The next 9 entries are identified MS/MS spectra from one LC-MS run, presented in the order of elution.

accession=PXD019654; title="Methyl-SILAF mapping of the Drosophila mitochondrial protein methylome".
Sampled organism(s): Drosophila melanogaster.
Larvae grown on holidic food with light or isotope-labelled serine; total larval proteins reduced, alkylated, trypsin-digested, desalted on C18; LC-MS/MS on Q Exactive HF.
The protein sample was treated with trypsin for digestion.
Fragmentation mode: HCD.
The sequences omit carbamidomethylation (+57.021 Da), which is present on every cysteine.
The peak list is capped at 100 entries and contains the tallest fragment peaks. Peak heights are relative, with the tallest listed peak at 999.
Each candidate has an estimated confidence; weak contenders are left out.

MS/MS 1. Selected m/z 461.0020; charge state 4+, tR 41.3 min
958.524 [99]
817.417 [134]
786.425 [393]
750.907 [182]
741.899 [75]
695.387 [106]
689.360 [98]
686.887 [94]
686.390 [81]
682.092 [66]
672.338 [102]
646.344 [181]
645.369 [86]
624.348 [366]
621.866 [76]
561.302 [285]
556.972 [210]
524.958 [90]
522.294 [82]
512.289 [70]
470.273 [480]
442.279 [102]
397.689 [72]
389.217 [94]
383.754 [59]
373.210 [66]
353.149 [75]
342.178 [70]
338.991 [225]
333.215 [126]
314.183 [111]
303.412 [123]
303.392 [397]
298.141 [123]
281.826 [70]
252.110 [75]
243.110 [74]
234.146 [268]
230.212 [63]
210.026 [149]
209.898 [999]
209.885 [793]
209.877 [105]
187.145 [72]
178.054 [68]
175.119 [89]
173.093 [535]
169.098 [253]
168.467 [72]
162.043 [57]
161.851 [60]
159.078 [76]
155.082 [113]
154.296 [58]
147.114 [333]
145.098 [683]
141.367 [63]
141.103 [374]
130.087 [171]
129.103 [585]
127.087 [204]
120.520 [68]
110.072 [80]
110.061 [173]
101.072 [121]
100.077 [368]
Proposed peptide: ATPAEEKRPSKPSEVSK (confidence 0.99)
Modified residues: none | Molecular formula: C78H133N23O28 | Bonds covered: 10 of 16 | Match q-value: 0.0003 | Neutral mass: 1839.979 Da
Fragment ions: y1-18 = 129.10; y1-17 = 130.09; a2 = 145.10; y1 = 147.11; b2-18 = 155.08; b2 = 173.09; y2 = 234.15; int. PAE = 298.14; y3 = 333.22; y15^3 = 556.97; y11^2 = 621.87; y6 = 646.34; y12^2 = 686.39; y12^2+i = 686.89; y13-18^2 = 741.90; y13^2 = 750.91; y14^2 = 786.43; y9 = 958.52
Probable co-eluting peptide: KGGAGVPGAQTANQK, 3+, precursor 461.92. Ions: b4 = 314.18; y3 = 389.22; b6 = 470.27; y5 = 561.30; b8 = 624.35; y6 = 689.36; b9 = 695.39; y8 = 817.42

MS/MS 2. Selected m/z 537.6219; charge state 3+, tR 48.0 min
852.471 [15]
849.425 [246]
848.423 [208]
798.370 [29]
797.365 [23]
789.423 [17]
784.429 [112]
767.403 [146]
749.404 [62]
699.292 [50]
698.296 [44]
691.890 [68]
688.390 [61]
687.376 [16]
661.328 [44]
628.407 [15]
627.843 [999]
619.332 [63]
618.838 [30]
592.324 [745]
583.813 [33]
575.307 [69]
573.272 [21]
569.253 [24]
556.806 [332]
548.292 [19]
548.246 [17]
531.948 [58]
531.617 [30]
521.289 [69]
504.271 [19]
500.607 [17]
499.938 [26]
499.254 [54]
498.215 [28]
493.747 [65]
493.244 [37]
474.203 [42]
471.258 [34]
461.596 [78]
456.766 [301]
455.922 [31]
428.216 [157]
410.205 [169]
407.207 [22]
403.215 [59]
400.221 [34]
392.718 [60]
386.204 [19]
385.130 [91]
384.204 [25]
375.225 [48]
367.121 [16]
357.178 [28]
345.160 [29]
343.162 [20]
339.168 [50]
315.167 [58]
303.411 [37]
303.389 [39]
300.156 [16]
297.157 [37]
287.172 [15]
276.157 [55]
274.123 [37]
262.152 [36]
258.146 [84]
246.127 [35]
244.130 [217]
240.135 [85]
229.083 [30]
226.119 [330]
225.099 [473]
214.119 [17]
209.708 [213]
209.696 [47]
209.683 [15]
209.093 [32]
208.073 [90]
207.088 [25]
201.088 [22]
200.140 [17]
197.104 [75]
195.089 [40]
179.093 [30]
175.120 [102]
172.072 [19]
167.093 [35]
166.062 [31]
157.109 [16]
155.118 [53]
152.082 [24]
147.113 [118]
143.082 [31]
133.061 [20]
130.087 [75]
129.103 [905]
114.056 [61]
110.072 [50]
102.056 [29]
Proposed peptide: (ac)-ADKAAAEKPAGRPMR (confidence 0.99)
Modified residues: acetylation on the N-terminus | Molecular formula: C67H115N23O21S | Bonds covered: 11 of 14 | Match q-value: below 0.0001 | Neutral mass: 1609.844 Da
Fragment ions: Imm-E = 102.06; b1 = 114.06; int. AA = 143.08; y1-18 = 157.11; y1 = 175.12; b3^2 = 179.09; int. KA = 200.14; a2 = 201.09; int. AAA = 214.12; int. PAG = 226.12; b2 = 229.08; int. EK-18 = 240.14; int. DK = 244.13; int. EK = 258.15; y5-17^2 = 300.16; int. DKA = 315.17; b3-18 = 339.17; int. AAAE = 343.16; b3 = 357.18; y7-17^2 = 384.20; int. DKAA = 386.20; y7^2 = 392.72; a4 = 400.22; y3 = 403.22; b4-18 = 410.21; b4 = 428.22; y8^2 = 456.77; y13^3 = 461.60; a5 = 471.26; b5 = 499.25; y14^3 = 499.94; y9^2 = 521.29; prec-18^3 = 531.62; prec-17^3 = 531.95; y10-17^2 = 548.29; y10^2 = 556.81; y11-17^2 = 583.81; y11^2 = 592.32; y12-18^2 = 618.84; y12-17^2 = 619.33; y12^2 = 627.84; y6 = 687.38; y13^2 = 691.89; y14^2 = 749.40; y7-17 = 767.40; y7 = 784.43
Probable co-eluting peptide: SHCIAEVEK, 2+, precursor 536.76. Ions: y1 = 147.11; b2 = 225.10; y2 = 276.16; y3 = 375.23; b3 = 385.13; b4 = 498.22; y4 = 504.27; b5 = 569.25; y5 = 575.31; y6 = 688.39; b6 = 698.30; b7 = 797.37; y7 = 848.42

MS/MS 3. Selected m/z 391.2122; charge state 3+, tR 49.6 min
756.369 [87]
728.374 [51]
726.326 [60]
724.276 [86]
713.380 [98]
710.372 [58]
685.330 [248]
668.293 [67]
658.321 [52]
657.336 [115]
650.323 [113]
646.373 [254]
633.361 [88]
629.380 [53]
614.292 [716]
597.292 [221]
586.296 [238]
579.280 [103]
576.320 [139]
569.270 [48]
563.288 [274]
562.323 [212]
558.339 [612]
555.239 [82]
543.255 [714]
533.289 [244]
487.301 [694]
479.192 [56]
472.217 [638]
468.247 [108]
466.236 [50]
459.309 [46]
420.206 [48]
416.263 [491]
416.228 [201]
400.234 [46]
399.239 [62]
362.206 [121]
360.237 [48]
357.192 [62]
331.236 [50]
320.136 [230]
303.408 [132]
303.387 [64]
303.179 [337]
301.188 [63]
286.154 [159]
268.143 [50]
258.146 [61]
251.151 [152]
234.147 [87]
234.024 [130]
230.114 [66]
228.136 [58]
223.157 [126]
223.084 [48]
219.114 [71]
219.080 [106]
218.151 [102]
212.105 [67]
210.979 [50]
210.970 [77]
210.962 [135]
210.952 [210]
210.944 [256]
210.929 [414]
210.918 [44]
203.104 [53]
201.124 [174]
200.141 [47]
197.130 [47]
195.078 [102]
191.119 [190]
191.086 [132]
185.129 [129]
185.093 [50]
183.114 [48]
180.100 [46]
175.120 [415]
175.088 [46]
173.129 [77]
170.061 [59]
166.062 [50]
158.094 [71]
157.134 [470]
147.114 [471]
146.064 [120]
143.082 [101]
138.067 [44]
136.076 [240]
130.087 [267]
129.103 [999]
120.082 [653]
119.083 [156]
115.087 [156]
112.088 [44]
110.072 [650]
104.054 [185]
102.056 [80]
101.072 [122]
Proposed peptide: READAAAAIQR (confidence 0.99)
Modified residues: none | Molecular formula: C47H82N18O17 | Bonds covered: 9 of 10 | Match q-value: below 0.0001 | Neutral mass: 1170.615 Da
Fragment ions: Imm-Q = 101.07; Imm-E = 102.06; Imm-R-17 = 112.09; y1-17 = 158.09; y1 = 175.12; b2-18 = 268.14; b2 = 286.15; y2 = 303.18; b3 = 357.19; y3-17 = 399.24; y3 = 416.26; b4 = 472.22; y4 = 487.30; b5 = 543.26; y5 = 558.34; a6 = 586.30; b6 = 614.29; y6 = 629.38; a7 = 657.34; b7 = 685.33; a8 = 728.37; b8 = 756.37

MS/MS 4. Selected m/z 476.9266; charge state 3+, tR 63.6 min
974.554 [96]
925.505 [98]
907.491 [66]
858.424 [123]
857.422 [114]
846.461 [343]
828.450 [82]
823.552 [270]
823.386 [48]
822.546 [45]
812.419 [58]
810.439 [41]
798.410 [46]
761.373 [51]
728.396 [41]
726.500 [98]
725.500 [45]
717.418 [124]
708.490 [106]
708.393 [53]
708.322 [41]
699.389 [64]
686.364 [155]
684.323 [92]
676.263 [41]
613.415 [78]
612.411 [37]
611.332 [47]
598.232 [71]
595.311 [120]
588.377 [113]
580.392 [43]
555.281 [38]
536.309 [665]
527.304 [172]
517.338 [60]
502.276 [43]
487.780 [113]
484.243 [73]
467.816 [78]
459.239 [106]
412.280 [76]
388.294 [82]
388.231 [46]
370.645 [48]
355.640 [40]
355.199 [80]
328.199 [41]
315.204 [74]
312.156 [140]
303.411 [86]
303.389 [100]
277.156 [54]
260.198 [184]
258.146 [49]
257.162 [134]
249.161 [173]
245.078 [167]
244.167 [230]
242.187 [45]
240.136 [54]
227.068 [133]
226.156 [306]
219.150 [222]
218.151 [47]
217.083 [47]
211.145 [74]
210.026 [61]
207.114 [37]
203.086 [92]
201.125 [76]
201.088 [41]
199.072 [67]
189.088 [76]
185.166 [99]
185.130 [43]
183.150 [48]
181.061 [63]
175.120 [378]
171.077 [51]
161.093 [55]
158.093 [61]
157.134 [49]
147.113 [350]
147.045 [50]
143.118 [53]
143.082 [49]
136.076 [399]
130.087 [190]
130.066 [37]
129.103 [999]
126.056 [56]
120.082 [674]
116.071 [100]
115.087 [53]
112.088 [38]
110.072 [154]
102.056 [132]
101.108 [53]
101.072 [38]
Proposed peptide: EDIPKEEAEKLK (confidence 0.99)
Modified residues: none | Molecular formula: C62H105N15O23 | Bonds covered: 10 of 11 | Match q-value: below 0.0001 | Neutral mass: 1427.758 Da
Fragment ions: Imm-K = 101.11; a1 = 102.06; y1-18 = 129.10; y1-17 = 130.09; y1 = 147.11; a2 = 217.08; b2-18 = 227.07; y2-18 = 242.19; b2 = 245.08; y2 = 260.20; int. PKE = 355.20; y3 = 388.29; int. PKEE = 484.24; y8^2 = 487.78; y4 = 517.34; y9-18^2 = 527.30; y9^2 = 536.31; int. PKEEA = 555.28; y5 = 588.38; int. PKEEAE = 684.32; y6 = 717.42; b7-18 = 823.39; y7-18 = 828.45; y7 = 846.46; y8 = 974.55
Probable co-eluting peptide: KPLVVVAPK, 2+, precursor 475.83. Ions: b2 = 226.16; y2 = 244.17; y3 = 315.20; y6 = 612.41; y7 = 725.50; y8 = 822.55

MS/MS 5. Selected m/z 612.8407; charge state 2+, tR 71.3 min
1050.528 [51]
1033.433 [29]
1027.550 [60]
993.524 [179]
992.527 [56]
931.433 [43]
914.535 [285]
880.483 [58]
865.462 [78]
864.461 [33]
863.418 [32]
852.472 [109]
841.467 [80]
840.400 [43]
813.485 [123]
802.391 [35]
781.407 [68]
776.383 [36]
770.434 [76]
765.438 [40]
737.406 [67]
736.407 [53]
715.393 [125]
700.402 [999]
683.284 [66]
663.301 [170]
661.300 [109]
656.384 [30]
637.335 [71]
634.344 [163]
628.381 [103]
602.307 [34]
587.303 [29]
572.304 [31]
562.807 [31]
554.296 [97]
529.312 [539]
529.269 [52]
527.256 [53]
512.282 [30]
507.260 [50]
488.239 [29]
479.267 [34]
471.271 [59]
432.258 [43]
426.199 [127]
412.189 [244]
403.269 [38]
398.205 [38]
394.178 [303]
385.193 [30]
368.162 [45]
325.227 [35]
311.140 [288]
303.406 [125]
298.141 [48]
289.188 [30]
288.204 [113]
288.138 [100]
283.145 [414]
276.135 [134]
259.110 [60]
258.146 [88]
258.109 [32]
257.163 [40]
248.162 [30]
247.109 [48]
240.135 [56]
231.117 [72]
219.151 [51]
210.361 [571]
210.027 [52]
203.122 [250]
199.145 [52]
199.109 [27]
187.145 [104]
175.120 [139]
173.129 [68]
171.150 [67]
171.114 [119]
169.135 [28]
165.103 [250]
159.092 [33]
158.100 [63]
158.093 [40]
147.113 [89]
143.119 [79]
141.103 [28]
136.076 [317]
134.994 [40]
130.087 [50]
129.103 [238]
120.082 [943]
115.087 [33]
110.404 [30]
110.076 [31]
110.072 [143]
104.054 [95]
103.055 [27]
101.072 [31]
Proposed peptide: FYTIPAEQKK (confidence 0.95)
Modified residues: none | Molecular formula: C58H89N13O16 | Bonds covered: 5 of 9 | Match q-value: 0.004 | Neutral mass: 1223.667 Da
Fragment ions: Imm-Q = 101.07; Imm-F = 120.08; y1-18 = 129.10; y1-17 = 130.09; Imm-Y = 136.08; y1 = 147.11; a2 = 283.15; int. PAE = 298.14; b2 = 311.14; b3-18 = 394.18; y3 = 403.27; b3 = 412.19; int. PAEQ = 426.20; b4-18 = 507.26; int. PAEQK = 554.30; y6 = 700.40; y7 = 813.49; y8 = 914.54

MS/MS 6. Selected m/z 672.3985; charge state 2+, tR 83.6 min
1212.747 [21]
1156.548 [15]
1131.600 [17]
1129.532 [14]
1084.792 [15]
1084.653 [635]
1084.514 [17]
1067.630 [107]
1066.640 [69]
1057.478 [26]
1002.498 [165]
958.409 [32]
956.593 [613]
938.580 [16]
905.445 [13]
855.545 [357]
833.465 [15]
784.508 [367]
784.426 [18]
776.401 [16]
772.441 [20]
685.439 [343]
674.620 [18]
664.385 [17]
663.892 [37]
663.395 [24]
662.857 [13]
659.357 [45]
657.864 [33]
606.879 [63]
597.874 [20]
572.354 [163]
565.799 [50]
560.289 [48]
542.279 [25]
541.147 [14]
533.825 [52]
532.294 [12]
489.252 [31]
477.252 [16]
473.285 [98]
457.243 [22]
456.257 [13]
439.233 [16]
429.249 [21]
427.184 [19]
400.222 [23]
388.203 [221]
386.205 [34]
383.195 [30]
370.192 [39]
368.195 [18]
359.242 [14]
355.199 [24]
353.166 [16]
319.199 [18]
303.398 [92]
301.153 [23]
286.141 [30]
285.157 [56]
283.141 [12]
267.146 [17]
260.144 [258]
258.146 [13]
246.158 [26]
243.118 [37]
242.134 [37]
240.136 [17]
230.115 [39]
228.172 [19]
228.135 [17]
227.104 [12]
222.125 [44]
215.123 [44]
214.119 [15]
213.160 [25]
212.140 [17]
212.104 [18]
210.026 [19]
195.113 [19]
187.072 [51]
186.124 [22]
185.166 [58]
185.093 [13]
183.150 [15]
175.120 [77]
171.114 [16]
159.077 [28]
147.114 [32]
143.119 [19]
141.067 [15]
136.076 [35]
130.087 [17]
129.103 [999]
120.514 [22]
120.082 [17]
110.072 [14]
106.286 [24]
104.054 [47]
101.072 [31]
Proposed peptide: MKQTAVLVNIAR (confidence 0.99)
Modified residues: none | Molecular formula: C58H106N18O16S | Bonds covered: 11 of 11 | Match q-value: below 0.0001 | Neutral mass: 1342.782 Da
Fragment ions: Imm-Q = 101.07; Imm-M = 104.05; int. AV-28 = 143.12; int. AV = 171.11; y1 = 175.12; int. VL-28 = 185.17; int. VN-28 = 186.12; int. QT-18 = 212.10; int. VL = 213.16; int. VN = 214.12; int. NI = 228.14; int. QT = 230.12; b2-18 = 242.13; b2-17 = 243.12; y2 = 246.16; b2 = 260.14; int. QTA-18 = 283.14; int. QTA = 301.15; y3 = 359.24; b3-18 = 370.19; b3 = 388.20; int. QTAV = 400.22; int. KQTA = 429.25; y4-17 = 456.26; y4 = 473.29; b4 = 489.25; a5 = 532.29; y10-18^2 = 533.83; b5-18 = 542.28; b5 = 560.29; y5 = 572.35; y11-18^2 = 597.87; y11^2 = 606.88; b6 = 659.36; prec-18^2 = 663.40; prec-18^2+i = 663.89; y6 = 685.44; b7 = 772.44; y7 = 784.51; y8 = 855.55; y9-18 = 938.58; y9 = 956.59; y10-18 = 1066.64; y10-17 = 1067.63; y10 = 1084.65; y11 = 1212.75

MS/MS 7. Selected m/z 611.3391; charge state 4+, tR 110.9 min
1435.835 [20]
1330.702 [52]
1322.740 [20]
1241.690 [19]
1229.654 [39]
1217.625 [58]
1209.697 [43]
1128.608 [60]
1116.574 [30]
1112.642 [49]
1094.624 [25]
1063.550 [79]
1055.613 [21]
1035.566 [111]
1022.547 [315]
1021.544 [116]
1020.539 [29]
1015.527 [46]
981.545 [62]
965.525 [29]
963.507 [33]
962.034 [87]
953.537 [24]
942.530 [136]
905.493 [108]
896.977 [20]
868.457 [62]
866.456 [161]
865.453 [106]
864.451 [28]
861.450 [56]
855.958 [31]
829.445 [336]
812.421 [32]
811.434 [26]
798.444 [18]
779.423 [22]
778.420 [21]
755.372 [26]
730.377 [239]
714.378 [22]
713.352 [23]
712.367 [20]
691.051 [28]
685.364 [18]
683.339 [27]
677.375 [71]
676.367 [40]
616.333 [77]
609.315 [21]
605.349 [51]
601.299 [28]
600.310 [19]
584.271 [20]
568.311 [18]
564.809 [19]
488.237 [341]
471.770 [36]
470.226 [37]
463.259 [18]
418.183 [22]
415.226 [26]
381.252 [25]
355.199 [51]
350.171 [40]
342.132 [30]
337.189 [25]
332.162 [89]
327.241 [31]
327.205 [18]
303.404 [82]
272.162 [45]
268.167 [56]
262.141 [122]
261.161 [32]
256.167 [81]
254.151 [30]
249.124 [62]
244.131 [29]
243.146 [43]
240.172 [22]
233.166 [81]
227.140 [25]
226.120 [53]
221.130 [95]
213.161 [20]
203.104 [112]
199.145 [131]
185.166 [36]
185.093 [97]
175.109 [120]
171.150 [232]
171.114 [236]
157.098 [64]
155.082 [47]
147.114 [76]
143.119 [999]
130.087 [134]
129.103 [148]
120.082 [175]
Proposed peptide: GITTFIVDRETPGLIVNKPEDK (confidence 0.99)
Modified residues: none | Molecular formula: C109H180N28O35 | Bonds covered: 17 of 21 | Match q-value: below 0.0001 | Neutral mass: 2441.327 Da
Fragment ions: Imm-F = 120.08; y1-18 = 129.10; y1-17 = 130.09; a2 = 143.12; y1 = 147.11; int. PG = 155.08; b2 = 171.11; int. TT-28 = 175.11; int. TT-18 = 185.09; int. IV-28 = 185.17; int. TT = 203.10; int. IV = 213.16; int. TF-28 = 221.13; int. FI-28 = 233.17; int. NK = 243.15; y6^3 = 244.13; int. TF = 249.12; b3-18 = 254.15; int. FI = 261.16; y2 = 262.14; int. PGL = 268.17; b3 = 272.16; int. IVN = 327.21; int. TTF-18 = 332.16; int. PED = 342.13; int. TTF = 350.17; b4-18 = 355.20; int. PGLI = 381.25; y7^2 = 415.23; y8-17^2 = 463.26; y4-18 = 470.23; y8^2 = 471.77; y4 = 488.24; y11^2 = 605.35; y5 = 616.33; b13-18^2 = 685.36; y6-18 = 712.37; y6-17 = 713.35; y6 = 730.38; y14^2 = 798.44; y7-18 = 811.43; y7-17 = 812.42; y7 = 829.45; y15^2 = 855.96; y16-17^2 = 896.98; y16^2 = 905.49; y8 = 942.53; y17^2 = 962.03; y18^2 = 1035.57; y9 = 1055.61; y10-18 = 1094.62; y10 = 1112.64; y11 = 1209.70; b12 = 1330.70
Probable co-eluting peptide: VVGVSTPFGDIK, 2+, precursor 609.84. Ions: b2 = 199.15; b3 = 256.17; y6 = 676.37; y8 = 864.45; y10 = 1020.54

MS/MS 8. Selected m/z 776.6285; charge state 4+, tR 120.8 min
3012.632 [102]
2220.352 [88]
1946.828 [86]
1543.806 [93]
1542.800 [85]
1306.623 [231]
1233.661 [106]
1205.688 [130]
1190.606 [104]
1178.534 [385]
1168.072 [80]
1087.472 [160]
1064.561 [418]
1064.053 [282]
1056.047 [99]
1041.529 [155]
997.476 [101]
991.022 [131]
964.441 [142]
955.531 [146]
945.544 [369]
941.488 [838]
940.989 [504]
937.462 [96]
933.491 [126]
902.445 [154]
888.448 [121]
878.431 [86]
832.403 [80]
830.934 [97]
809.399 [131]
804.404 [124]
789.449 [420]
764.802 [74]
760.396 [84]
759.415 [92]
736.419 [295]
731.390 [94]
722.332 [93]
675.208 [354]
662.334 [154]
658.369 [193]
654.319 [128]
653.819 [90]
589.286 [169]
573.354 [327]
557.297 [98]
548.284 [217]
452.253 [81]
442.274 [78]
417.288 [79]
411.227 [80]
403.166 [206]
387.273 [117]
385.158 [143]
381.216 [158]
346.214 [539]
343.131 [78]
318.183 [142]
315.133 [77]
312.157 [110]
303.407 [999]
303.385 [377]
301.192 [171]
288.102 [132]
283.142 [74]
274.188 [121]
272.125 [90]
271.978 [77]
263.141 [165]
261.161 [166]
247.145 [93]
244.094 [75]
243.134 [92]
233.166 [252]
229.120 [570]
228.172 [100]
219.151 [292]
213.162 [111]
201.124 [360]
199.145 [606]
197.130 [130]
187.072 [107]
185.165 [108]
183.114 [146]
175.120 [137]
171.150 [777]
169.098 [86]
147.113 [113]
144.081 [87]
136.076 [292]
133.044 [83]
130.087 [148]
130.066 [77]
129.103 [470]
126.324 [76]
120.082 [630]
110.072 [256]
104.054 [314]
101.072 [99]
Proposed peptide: IDLSYDHENLGADAALVKDVCSGAHAFSK (confidence 0.90)
Modified residues: only the fixed ones | Molecular formula: C134H207N37O46S | Bonds covered: 12 of 28 | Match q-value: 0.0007 | Neutral mass: 3102.485 Da
Fragment ions: Imm-H = 110.07; Imm-F = 120.08; y1-18 = 129.10; y1-17 = 130.09; Imm-C(cam) = 133.04; Imm-Y = 136.08; y1 = 147.11; a2 = 201.12; b2 = 229.12; int. GAD = 244.09; int. GADA = 315.13; y3 = 381.22; b4-18 = 411.23; y4 = 452.25; y12^2 = 653.82; y12^2+i = 654.32; b13^2 = 722.33; y8 = 804.40; y16^2 = 830.93; y17^2 = 888.45; y9 = 964.44; y28^3 = 997.48; b9 = 1087.47; y11 = 1178.53; y12 = 1306.62

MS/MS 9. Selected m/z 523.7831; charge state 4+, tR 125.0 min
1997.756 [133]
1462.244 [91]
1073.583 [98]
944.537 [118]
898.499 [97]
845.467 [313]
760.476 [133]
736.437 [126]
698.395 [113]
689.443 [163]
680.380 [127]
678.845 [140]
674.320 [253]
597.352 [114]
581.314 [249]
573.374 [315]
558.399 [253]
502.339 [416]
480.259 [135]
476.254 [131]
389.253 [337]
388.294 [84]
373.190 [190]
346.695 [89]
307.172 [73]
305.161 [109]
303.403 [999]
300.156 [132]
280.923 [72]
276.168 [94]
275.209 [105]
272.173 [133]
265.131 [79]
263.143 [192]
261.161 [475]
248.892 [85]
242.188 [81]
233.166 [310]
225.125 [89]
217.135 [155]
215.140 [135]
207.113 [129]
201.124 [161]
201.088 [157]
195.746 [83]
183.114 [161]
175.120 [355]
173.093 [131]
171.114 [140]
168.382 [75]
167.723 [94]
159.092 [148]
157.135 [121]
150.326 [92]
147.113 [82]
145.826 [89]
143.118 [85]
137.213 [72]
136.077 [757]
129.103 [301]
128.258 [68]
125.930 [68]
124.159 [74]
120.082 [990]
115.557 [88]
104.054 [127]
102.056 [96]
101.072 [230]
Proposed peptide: WSRKPEIMADAAYAILTR (confidence 0.90)
Modified residues: none | Molecular formula: C94H150N26O26S | Bonds covered: 6 of 17 | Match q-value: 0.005 | Neutral mass: 2091.103 Da
Fragment ions: Imm-E = 102.06; Imm-M = 104.05; Imm-Y = 136.08; Imm-W = 159.09; y1 = 175.12; y2 = 276.17; y3 = 389.25; y4 = 502.34; y5 = 573.37; b12^2 = 678.85; y6 = 736.44